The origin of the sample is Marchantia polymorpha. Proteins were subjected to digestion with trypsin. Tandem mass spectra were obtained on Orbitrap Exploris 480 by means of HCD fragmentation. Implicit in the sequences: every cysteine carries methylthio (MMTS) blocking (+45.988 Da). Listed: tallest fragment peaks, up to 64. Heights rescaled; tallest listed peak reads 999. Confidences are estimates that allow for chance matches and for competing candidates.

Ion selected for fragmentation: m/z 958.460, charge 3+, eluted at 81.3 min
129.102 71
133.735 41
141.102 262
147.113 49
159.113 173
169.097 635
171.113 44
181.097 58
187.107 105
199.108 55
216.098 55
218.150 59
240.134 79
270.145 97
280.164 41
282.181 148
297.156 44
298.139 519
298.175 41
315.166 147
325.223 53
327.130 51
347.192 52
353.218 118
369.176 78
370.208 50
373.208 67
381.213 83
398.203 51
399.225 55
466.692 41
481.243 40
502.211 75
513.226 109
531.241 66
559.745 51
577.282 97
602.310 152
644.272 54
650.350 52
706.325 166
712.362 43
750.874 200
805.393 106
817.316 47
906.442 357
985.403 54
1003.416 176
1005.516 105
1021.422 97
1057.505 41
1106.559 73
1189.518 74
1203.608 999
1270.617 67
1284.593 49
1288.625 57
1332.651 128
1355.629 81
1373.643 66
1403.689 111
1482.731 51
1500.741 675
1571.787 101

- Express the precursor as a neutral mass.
  2872.358 Da, obtained as 3 × (m/z − 1.00728).

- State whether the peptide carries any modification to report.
  No, none.

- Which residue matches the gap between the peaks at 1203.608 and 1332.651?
  The difference is 129.043, which corresponds to glutamate (E), residue mass 129.043.

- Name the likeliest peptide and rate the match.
  SVQSEMGGSSAPALAPAEPTVTVETEEAK
Conf.: near certain

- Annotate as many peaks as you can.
  129.102 y1-18; 147.113 y1; 159.113 a2; 169.097 b2-18; 171.113 int PT-28; 181.097 int PT-18; 187.107 b2; 199.108 int PT; 216.098 int QS; 218.150 y2; 240.134 int APA; 280.164 int PTV-18; 282.181 int PAL; 297.156 b3-18; 298.139 b3-17; 298.175 int PTV; 315.166 b3; 347.192 y3; 353.218 int APAL; 369.176 int APAE; 399.225 int PTVT; 513.226 b5-18; 531.241 b5; 577.282 y5; 602.310 y11^2+; 644.272 b6-18; 706.325 y6; 750.874 y14^2+; 805.393 y7; 906.442 y8; 1003.416 b11-18; 1005.516 y9; 1021.422 b11; 1106.559 y10; 1189.518 b13; 1203.608 y11; 1284.593 b14-18; 1332.651 y12; 1355.629 b15-18; 1373.643 b15; 1403.689 y13; 1482.731 y14-18; 1500.741 y14; 1571.787 y15

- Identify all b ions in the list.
  b2, b3, b5, b11, b13 and b15.

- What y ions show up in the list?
  y1, y2, y3, y5, y6, y7, y8, y9, y10, y11, y12, y13, y14 and y15.

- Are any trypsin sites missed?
  Missed cleavages: none.

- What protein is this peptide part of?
  Nuclear/nucleolar GTPase 2 (AXG93_4343s1040, A0A176VU66), residues 578 to 606.